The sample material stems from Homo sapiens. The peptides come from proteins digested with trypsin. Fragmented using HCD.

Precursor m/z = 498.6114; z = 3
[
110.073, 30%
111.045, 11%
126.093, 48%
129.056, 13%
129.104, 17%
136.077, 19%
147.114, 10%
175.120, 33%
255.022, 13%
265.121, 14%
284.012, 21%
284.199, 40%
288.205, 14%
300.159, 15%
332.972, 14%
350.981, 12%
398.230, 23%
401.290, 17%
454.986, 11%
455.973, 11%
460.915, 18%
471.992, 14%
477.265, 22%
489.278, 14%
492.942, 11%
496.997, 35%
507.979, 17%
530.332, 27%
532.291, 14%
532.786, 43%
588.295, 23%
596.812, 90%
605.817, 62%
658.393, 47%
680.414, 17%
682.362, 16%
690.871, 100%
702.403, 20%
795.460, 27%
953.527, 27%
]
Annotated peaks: 596.812 is y10-18^2; 605.817 is y10^2; 658.393 is y5; 532.786 is y9-17^2; 284.199 is b2; 175.120 is y1; 110.073 is immonium H; 953.527 is y8; 795.460 is y6; 530.332 is y4; 398.230 is y6^2; 477.265 is y8^2; 401.290 is y3; 288.205 is y2; 532.291 is y9-18^2
Peptide: [Acetyl]-IKEQGTHQELLR
Confidence: 65%
Not ruled out: IK[Acetyl]EQGTHQELLR, 30%
The fragments leave the site open.
Neutral mass: 1492.812 Da